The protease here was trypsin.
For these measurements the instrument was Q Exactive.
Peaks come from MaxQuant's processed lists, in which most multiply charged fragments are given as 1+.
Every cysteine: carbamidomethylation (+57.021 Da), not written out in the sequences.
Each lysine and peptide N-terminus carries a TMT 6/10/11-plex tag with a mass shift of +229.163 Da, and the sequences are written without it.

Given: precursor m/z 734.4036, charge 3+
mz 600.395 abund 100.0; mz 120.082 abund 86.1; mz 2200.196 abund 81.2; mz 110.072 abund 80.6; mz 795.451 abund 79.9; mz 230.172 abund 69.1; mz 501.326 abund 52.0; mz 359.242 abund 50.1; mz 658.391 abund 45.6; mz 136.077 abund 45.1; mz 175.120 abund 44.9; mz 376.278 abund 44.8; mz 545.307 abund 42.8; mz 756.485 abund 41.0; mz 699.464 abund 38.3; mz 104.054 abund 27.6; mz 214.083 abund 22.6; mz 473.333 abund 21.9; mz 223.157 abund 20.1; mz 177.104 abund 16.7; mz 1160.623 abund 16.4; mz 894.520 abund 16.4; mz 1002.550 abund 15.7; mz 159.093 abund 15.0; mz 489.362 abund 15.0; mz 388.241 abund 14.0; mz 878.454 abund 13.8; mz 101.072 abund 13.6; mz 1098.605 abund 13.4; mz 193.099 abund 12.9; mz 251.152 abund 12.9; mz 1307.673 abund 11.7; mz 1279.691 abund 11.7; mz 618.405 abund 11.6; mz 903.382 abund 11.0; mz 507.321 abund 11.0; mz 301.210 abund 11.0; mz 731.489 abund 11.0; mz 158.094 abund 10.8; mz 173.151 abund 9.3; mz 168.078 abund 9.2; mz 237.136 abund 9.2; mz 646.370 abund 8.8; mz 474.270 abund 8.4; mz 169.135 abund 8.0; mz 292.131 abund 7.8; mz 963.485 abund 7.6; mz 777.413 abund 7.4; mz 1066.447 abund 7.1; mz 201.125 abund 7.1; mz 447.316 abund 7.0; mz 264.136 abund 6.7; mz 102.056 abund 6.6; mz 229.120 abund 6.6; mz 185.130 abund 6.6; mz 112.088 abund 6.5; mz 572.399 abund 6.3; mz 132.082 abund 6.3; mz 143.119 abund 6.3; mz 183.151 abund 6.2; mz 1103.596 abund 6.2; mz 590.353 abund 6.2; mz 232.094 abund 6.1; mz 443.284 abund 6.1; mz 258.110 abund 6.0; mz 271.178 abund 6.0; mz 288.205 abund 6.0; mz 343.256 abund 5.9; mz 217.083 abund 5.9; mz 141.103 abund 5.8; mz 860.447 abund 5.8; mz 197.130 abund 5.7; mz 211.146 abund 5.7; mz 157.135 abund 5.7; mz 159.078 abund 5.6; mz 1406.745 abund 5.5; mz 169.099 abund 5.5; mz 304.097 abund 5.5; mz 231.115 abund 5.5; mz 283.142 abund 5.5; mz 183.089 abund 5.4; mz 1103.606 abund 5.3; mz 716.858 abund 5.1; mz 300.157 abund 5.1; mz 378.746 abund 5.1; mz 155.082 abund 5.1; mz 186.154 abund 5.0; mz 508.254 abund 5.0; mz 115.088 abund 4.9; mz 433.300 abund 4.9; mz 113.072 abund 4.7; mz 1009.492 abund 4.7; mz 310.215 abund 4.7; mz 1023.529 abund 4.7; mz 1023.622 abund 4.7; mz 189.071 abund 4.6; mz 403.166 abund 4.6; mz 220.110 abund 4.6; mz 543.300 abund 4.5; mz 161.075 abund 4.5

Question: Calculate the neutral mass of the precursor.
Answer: Using (m/z − 1.00728) × 3, the mass is 2200.189 Da.

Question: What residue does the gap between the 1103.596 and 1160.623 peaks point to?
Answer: Observed 57.027, residue mass 57.021, matched to glycine (G).

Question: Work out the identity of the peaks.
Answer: 104.054 = Imm-M; 110.072 = Imm-H; 112.088 = Imm-R-NH3; 120.082 = Imm-F; 157.135 = internal IA-CO; 158.094 = y1-NH3; 159.078 = internal TG; 161.075 = internal GM-CO; 175.120 = y1; 185.130 = internal IA; 189.071 = internal GM; 201.125 = internal SL; 217.083 = internal DT; 223.157 = internal HI-CO; 230.172 = tag ion; 237.136 = internal VH; 251.152 = internal HI; 258.110 = internal ADA; 271.178 = y2-NH3; 288.205 = y2; 300.157 = internal IAD; 301.210 = b1; 304.097 = internal GMD; 359.242 = y3; 388.241 = b2; 403.166 = internal VGMD; 473.333 = a3; 474.270 = y4; 501.326 = b3; 545.307 = y5; 572.399 = a4; 600.395 = b4; 658.391 = y6; 699.464 = b5; 756.485 = b6; 795.451 = y7; 894.520 = y8; 1002.550 = b8; 1098.605 = y10; 1103.596 = b9; 1160.623 = b10

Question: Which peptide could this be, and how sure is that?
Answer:
1. ASLVVGMDTGFVHIADALR: firm, 99%

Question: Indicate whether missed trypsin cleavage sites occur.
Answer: No missed cleavages.

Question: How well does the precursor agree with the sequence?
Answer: Since the calculated m/z is 734.4032, the error works out to +0.6 ppm.

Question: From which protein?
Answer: Lipopolysaccharide heptosyltransferase 1 (rfaF2, Q0KD70), residues 254 to 272.